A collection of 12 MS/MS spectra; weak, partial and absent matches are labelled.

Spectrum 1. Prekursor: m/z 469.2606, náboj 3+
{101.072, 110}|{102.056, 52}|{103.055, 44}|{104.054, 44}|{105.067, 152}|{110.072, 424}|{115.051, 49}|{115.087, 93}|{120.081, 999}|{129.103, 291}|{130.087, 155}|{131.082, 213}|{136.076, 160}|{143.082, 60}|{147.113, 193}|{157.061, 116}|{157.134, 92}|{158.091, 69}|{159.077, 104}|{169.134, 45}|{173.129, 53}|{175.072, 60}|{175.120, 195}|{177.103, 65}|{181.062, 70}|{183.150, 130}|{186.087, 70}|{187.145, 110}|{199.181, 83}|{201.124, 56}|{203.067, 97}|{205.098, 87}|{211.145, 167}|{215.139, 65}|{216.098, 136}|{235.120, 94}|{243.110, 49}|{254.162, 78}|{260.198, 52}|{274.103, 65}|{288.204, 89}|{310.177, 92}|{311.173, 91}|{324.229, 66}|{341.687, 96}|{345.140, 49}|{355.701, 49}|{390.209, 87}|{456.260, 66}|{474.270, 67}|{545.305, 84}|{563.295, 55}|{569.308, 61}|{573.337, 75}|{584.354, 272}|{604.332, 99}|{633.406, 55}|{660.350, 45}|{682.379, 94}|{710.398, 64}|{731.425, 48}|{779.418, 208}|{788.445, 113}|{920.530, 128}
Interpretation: SANAGLLPHEVAAR
Probability: 90%
Measured neutral mass: 1404.760 Da
Matched peaks: 110.072 immonium H, 131.082 a2, 779.418 y7, 175.120 y1, 159.077 b2, 341.687 y6++, 390.209 y7++, 545.305 y5, 158.091 y1-NH3, 102.056 immonium E

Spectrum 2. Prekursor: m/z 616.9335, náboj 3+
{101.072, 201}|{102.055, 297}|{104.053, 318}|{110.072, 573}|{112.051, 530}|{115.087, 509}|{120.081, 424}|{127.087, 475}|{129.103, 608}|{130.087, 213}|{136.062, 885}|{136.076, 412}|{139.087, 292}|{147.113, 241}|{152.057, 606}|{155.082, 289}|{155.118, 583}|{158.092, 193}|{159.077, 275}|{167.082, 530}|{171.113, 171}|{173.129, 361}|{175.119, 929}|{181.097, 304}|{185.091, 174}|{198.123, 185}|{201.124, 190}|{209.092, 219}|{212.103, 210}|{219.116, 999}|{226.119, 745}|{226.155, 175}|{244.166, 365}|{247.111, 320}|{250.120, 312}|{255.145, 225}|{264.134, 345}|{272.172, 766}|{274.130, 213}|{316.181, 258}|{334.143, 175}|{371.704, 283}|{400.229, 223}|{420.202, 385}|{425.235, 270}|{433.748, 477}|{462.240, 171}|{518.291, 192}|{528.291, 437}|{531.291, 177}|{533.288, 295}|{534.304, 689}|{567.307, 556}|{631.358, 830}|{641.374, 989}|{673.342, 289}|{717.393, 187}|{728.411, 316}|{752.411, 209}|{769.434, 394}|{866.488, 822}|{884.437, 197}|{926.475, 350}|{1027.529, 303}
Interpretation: M[+15.9949]VSTGTMTES[+79.9663]PPPVYR
Probability: 95%
Measured neutral mass: 1847.779 Da
Matched peaks: 219.116 a2, 175.119 y1, 631.358 y5, 534.304 y4, 136.076 immonium Y, 926.475 y8-H3PO4, 247.111 b2, 104.053 immonium M, 728.411 y6, 1027.529 y9-H3PO4, 102.055 immonium E, 316.181 y5++, 158.092 y1-NH3, 334.143 b3

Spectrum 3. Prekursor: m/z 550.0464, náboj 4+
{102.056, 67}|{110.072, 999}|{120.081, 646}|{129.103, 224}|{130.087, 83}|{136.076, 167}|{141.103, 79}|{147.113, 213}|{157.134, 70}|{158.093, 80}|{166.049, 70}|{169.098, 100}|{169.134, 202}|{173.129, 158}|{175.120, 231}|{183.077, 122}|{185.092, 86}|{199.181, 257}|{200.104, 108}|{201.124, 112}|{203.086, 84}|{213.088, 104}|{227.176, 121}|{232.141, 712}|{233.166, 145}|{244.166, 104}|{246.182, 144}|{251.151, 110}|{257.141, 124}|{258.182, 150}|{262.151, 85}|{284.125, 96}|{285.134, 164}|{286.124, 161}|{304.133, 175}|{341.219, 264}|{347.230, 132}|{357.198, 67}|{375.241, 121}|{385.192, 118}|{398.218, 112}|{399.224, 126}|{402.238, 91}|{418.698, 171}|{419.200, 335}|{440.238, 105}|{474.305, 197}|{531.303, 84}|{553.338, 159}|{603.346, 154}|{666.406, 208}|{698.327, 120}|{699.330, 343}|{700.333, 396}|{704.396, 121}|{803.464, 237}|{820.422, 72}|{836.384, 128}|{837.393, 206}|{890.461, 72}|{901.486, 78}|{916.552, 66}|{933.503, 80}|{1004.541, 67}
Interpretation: AQAGQHGGSSLSSLLHILHQR
Probability: 90%
Measured neutral mass: 2196.156 Da
Matched peaks: 110.072 immonium H, 803.464 y6, 175.120 y1, 666.406 y5, 183.077 b2-NH3, 200.104 b2, 440.238 y3, 402.238 y6++, 158.093 y1-NH3, 916.552 y7

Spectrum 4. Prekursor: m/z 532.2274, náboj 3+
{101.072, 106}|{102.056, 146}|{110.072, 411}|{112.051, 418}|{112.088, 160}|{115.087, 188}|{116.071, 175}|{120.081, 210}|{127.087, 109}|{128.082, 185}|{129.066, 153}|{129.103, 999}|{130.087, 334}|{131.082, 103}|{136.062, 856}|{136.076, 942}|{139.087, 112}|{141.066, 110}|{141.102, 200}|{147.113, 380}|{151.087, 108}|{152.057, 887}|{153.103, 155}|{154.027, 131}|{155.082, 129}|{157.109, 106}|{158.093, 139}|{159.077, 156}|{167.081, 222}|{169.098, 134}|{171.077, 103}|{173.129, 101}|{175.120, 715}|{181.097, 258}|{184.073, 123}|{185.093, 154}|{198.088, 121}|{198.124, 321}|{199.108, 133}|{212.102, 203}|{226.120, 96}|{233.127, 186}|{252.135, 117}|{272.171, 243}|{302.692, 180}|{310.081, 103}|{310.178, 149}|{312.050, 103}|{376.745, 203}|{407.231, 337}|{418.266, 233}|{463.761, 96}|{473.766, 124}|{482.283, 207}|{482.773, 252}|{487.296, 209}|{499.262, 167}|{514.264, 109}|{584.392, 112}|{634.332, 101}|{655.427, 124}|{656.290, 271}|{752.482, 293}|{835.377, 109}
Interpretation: RGPSTYGGGS[+79.9663]SFADR
Probability: 40%
Other contenders: RGPSTYGGGSS[+79.9663]FADR, probability 30%; RGPSTY[+79.9663]GGGSSFADR, probability 15%
Localization is not certain.
Measured neutral mass: 1593.660 Da
Matched peaks (best match): 136.076 immonium Y, 175.120 y1, 181.097 y3++, 120.081 immonium F, 499.262 b5, 112.088 immonium R-NH3, 158.093 y1-NH3, 835.377 y9-H3PO4, 157.109 y1-H2O

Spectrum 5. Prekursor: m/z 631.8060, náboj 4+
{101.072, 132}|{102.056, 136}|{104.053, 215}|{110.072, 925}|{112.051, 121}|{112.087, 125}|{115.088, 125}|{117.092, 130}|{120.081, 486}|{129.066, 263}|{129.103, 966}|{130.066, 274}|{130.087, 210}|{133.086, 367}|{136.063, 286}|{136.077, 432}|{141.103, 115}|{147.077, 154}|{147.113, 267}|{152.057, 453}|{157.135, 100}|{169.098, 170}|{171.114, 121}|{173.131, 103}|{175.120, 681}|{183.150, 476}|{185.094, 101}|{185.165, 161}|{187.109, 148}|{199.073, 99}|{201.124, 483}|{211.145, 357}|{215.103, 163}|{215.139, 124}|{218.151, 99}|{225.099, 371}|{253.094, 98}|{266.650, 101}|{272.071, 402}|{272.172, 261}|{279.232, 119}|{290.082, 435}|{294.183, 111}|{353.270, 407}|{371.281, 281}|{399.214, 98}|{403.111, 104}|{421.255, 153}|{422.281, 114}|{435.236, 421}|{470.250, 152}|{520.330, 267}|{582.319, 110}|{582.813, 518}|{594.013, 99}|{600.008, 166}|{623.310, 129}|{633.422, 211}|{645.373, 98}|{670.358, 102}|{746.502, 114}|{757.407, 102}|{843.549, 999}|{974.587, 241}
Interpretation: HSPIPLT[+79.9663]PTSPAHSYTSSIAHSR
Probability: 40%
Other contenders: HSPIPLTPTS[+79.9663]PAHSYTSSIAHSR, probability 40%; HSPIPLTPT[+79.9663]SPAHSYTSSIAHSR, probability 5%
Localization is not certain.
Measured neutral mass: 2523.195 Da
Matched peaks (best match): 110.072 immonium H, 175.120 y1, 136.077 immonium Y, 435.236 b4, 225.099 b2, 470.250 y4, 623.310 y11++, 112.087 immonium R-NH3, 670.358 y6, 757.407 y7, 266.650 b5++, 399.214 y3, 645.373 b6

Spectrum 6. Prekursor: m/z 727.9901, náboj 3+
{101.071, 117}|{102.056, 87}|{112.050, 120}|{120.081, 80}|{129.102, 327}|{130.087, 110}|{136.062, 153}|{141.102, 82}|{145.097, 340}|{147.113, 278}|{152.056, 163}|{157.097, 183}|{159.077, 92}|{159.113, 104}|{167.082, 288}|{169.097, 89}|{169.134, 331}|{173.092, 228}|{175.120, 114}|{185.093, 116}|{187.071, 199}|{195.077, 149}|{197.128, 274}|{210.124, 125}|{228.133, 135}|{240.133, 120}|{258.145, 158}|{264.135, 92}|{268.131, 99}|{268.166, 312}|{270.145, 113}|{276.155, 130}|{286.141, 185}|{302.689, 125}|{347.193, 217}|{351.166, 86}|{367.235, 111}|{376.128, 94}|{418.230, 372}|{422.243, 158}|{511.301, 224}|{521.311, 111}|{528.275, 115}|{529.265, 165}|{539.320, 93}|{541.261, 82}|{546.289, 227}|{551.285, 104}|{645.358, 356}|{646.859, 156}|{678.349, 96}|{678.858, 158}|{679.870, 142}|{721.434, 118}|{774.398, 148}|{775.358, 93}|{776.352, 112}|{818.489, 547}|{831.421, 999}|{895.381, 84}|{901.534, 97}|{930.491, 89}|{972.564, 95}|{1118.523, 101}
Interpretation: TAPVAVSDNDDS[+79.9663]VGEVQAAEK
Probability: 60%
Other contenders: TAPVAVS[+79.9663]DNDDSVGEVQAAEK, probability 35%
Localization is not certain.
Measured neutral mass: 2180.948 Da
Matched peaks (best match): 831.421 y8, 418.230 y4, 645.358 y6, 145.097 a2, 129.102 y1-H2O, 268.166 int(APV), 147.113 y1, 173.092 b2, 546.289 y5, 347.193 y3, 286.141 int(VGE), 529.265 y5-NH3, 258.145 y2-H2O, 422.243 b5-H2O, 774.398 y7, 276.155 y2, 101.071 immonium Q, 528.275 y5-H2O, 270.145 b3, 521.311 b6-H2O, 367.235 int(PVAV), 130.087 y1-NH3, 268.131 int(VGE-H2O), 539.320 b6, 930.491 y9, 102.056 immonium E

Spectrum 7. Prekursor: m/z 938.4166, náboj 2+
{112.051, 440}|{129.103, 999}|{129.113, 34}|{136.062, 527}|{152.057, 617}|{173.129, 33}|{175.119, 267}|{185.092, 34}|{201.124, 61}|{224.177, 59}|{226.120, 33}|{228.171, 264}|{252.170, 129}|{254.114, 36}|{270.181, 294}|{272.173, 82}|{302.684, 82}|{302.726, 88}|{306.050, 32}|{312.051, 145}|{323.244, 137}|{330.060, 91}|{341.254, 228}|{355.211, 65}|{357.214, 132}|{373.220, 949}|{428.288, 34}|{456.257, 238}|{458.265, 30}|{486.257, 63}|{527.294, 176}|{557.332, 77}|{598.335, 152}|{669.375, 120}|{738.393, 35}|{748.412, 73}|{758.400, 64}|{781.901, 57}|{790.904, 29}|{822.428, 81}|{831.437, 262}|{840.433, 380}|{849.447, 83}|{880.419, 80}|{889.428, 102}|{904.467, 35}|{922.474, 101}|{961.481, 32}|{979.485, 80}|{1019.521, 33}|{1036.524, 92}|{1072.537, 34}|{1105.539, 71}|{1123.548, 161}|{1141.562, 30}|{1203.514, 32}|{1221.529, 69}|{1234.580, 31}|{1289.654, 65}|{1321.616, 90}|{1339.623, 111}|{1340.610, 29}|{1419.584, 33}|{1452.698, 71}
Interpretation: VKLSESGGPS[+79.9663]SAAAT[+79.9663]PTR
Probability: 50%
Other contenders: VKLSESGGPSS[+79.9663]AAAT[+79.9663]PTR, probability 45%; VKLSES[+79.9663]GGPSSAAAT[+79.9663]PTR, probability 5%
Localization is not certain.
Measured neutral mass: 1874.819 Da
Matched peaks (best match): 373.220 y3, 175.119 y1, 228.171 b2, 456.257 y4-H3PO4, 341.254 b3, 527.294 y5-H3PO4, 598.335 y6-H3PO4, 323.244 b3-H2O, 669.375 y7-H3PO4, 889.428 precursor-H3PO4++, 557.332 b5, 1221.529 y13-H3PO4, 355.211 y3-H2O, 758.400 b8, 129.113 immonium R, 428.288 b4, 458.265 int(KLSE)

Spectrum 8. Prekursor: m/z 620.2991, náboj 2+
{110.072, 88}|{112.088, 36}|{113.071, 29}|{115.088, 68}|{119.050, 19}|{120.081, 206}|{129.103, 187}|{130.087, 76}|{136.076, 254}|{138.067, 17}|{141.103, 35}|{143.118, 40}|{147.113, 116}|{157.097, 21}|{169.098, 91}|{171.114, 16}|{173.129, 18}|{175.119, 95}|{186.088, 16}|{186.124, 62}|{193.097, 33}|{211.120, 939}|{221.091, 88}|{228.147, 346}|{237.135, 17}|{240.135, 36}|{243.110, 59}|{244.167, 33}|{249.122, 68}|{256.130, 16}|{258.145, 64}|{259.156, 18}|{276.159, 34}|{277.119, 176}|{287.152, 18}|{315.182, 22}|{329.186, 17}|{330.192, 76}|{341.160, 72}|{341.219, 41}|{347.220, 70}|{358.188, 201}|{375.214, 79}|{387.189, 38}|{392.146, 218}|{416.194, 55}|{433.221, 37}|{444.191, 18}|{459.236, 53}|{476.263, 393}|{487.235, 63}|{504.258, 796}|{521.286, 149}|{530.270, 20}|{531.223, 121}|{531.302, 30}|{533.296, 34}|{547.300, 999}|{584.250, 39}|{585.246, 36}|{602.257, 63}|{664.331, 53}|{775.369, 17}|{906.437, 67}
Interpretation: YGLNQMKEEK
Probability: 90%
Measured neutral mass: 1238.584 Da
Matched peaks: 136.076 immonium Y, 129.103 y1-H2O, 147.113 y1, 221.091 b2, 130.087 y1-NH3, 906.437 y7, 258.145 y2-H2O, 664.331 y5, 387.189 y3-H2O, 276.159 y2, 533.296 y4, 193.097 a2, 530.270 y9-NH3++, 775.369 y6-NH3

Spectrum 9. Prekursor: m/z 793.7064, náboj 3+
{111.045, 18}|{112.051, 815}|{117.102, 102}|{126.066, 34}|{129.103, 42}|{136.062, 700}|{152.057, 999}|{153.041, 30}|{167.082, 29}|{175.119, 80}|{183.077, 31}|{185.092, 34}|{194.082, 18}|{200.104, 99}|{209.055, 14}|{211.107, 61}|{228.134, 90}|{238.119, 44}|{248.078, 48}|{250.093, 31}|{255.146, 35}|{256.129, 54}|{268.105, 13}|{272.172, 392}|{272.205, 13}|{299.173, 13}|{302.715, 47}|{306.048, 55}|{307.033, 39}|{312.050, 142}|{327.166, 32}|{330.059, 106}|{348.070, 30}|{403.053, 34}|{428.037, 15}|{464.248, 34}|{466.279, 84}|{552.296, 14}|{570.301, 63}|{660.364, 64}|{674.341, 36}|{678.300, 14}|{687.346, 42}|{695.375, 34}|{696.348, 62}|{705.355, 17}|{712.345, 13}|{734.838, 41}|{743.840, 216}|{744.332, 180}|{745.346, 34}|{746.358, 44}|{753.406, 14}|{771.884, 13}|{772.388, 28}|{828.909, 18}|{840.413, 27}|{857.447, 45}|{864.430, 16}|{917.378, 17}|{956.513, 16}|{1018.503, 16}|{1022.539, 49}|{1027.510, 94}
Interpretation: VQPSAAANTAAGASSSSSRPQT[+79.9663]PR
Probability: 85%
Measured neutral mass: 2378.097 Da
Matched peaks: 272.172 y2, 1027.510 y22-H3PO4++, 228.134 b2, 175.119 y1, 211.107 b2-NH3, 734.838 y14++, 255.146 y2-NH3, 840.413 b9, 828.909 y17-H3PO4++, 864.430 y18-H3PO4++, 678.300 y5, 771.884 y16-H3PO4++

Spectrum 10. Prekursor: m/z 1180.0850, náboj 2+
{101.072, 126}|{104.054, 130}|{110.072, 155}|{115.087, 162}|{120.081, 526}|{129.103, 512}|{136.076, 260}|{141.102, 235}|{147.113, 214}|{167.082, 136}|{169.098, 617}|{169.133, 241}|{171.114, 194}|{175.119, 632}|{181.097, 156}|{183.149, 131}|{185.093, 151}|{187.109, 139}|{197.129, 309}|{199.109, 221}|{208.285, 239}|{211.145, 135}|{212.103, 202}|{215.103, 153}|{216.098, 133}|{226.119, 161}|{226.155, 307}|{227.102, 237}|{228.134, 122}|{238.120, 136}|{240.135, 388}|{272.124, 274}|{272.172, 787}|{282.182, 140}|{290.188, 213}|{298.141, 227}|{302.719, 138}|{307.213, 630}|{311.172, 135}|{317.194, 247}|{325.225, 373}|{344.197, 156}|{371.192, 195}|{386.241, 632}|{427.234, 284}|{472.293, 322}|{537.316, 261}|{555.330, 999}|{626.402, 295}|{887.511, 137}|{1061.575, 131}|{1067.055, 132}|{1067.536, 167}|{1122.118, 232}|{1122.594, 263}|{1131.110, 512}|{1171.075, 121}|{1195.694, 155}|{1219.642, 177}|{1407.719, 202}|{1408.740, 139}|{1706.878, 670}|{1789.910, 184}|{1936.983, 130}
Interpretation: KPVFT[+79.9663]PTTSTSASSFNPIVAAR
Probability: 98%
Measured neutral mass: 2358.155 Da
Matched peaks: 555.330 b5-H3PO4, 1706.878 y17, 175.119 y1, 307.213 b3-H2O, 120.081 immonium F, 1131.110 precursor-H3PO4++, 325.225 b3, 472.293 b4, 226.155 b2, 626.402 y6, 317.194 y3, 1407.719 y14, 1789.910 y18-H3PO4, 1219.642 y12, 344.197 int(PVF), 887.511 y8, 1067.055 y21-H3PO4++, 1061.575 y10, 1936.983 y19-H3PO4, 1171.075 precursor-H2O++

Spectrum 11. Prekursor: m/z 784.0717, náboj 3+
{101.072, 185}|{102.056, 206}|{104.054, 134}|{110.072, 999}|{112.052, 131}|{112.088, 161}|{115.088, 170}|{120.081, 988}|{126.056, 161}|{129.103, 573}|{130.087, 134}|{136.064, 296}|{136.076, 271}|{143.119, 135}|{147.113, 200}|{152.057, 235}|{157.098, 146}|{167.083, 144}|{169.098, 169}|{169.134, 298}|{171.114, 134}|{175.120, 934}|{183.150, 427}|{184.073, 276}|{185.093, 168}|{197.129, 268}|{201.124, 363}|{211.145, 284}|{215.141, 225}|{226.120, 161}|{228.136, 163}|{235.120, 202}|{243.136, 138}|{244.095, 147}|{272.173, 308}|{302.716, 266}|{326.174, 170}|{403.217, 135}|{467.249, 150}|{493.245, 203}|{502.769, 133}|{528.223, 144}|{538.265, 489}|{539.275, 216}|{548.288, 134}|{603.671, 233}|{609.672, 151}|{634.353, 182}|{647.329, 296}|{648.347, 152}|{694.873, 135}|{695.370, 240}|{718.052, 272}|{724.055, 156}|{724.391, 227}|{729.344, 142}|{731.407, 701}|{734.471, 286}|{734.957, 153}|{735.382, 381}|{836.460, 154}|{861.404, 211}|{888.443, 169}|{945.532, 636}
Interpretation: RKS[+79.9663]QELNEAGVIPISGTTLEK
Probability: 90%
Measured neutral mass: 2349.193 Da
Matched peaks: 945.532 y9, 129.103 y1-H2O, 735.382 y7, 102.056 immonium E, 147.113 y1, 101.072 immonium Q, 112.088 immonium R-NH3, 648.347 y6, 548.288 b10-H3PO4++, 130.087 y1-NH3

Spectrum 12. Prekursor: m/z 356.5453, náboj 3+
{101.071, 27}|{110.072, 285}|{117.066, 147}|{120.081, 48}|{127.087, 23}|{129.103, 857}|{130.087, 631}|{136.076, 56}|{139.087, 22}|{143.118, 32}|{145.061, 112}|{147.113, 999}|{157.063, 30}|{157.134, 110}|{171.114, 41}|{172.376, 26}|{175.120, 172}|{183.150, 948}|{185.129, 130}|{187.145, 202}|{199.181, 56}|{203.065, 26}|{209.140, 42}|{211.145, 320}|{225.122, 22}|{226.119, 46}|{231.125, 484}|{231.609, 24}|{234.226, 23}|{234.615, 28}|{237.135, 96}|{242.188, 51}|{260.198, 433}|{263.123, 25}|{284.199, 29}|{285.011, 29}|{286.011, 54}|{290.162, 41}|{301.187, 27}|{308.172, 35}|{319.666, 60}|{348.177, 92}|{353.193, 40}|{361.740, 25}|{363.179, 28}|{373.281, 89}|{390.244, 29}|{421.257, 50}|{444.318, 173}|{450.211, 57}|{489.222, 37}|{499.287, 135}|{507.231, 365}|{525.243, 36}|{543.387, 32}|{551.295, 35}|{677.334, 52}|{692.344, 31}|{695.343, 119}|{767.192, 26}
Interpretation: GSDKHVAIIK
Probability: 99%
Measured neutral mass: 1066.614 Da
Matched peaks: 147.113 y1, 129.103 y1-H2O, 130.087 y1-NH3, 260.198 y2, 507.231 b5-H2O, 110.072 immonium H, 187.145 y3++, 444.318 y4, 117.066 a2, 185.129 int(AI), 695.343 b7, 145.061 b2, 157.134 int(AI-CO), 237.135 int(HV), 348.177 b7++, 373.281 y3, 677.334 b7-H2O, 242.188 y2-H2O, 421.257 int(HVAI), 209.140 int(HV-CO), 171.114 int(VA), 525.243 b5, 308.172 int(HVA), 143.118 int(VA-CO), 543.387 y5, 284.199 int(VAI), 203.065 int(SD), 263.123 b5++

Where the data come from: The sample was taken from Neurospora crassa. Protease for the digest: trypsin. Data were collected on Q Exactive.